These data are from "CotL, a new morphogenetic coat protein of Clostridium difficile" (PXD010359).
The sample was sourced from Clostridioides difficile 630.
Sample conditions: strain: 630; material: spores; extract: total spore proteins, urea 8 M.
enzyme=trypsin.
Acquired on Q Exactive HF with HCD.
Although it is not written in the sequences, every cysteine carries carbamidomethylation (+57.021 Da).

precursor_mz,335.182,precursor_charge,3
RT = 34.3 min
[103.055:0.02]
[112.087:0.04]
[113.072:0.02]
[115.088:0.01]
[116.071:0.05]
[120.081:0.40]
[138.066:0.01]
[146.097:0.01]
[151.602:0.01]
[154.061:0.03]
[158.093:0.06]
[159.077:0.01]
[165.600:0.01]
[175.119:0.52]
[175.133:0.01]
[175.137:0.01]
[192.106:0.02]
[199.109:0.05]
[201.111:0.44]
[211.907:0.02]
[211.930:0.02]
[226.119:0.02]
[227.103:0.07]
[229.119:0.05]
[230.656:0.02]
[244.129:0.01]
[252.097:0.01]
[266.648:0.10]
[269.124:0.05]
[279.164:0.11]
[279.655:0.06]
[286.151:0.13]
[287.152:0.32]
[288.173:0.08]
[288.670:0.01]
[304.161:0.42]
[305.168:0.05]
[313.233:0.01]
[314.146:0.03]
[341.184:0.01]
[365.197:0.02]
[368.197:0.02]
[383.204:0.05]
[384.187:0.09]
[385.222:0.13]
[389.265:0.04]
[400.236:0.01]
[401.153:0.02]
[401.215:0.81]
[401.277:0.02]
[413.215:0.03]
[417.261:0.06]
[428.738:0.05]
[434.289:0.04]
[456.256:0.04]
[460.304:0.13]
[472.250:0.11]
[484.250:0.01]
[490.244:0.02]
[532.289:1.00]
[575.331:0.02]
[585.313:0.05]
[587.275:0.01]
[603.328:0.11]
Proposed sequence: FRLDAPER (prob. 99%)
PTMs: none
Formula: C44H70N14O13
Intensity explained: 84%
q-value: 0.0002
Neutral mass: 1002.524 Da
Interpreted peaks: R-NH3 immonium at 112.087, F immonium at 120.081, y1-NH3 at 158.093, y1 at 175.119, y3-H2O++ at 192.106, PE-CO internal at 199.109, y3++ at 201.111, PE internal at 227.103, LD internal at 229.119, b4++ at 266.648, y2-H2O at 286.151, b2-NH3 at 287.152, y2 at 304.161, y3-H2O at 383.204, y3-NH3 at 384.187, RLD internal at 385.222, a3 at 389.265, b3-NH3 at 400.236, y3 at 401.215, b3 at 417.261, y7++ at 428.738, RLDA internal at 456.256, y4 at 472.250, b4 at 532.289, a5 at 575.331, b5-H2O at 585.313, y5 at 587.275, b5 at 603.328